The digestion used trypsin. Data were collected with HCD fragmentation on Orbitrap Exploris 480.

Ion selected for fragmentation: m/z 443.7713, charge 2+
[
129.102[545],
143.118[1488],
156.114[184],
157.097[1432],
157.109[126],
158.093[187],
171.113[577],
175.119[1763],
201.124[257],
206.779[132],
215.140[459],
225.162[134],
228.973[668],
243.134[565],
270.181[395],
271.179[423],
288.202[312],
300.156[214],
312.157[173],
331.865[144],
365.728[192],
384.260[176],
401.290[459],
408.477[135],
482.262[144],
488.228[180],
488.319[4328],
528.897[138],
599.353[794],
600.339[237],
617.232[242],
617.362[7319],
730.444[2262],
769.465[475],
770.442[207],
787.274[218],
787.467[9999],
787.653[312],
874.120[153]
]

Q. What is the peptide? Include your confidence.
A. VGIESLLR
Posterior probability: 99%

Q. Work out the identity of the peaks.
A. 175.119 [y1]; 288.202 [y2]; 401.290 [y3]; 488.319 [y4]; 617.362 [y5]; 730.444 [y6]; 365.728 [y6^2+]; 787.467 [y7]; 157.097 [b2]; 270.181 [b3]; 157.109 [y1-H2O]; 158.093 [y1-NH3]; 271.179 [y2-NH3]; 384.260 [y3-NH3]; 599.353 [y5-H2O]; 600.339 [y5-NH3]; 770.442 [y7-NH3]; 129.102 [a2]; 143.118 [internal-GI-CO]; 171.113 [internal-GI]; 201.124 [internal-SL]; 215.140 [internal-IE-CO]; 243.134 [internal-IE]; 300.156 [internal-GIE]

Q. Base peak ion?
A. The peak at m/z 787.467 comes from y7, that is, the last 7 residues (GIESLLR), charge 1+.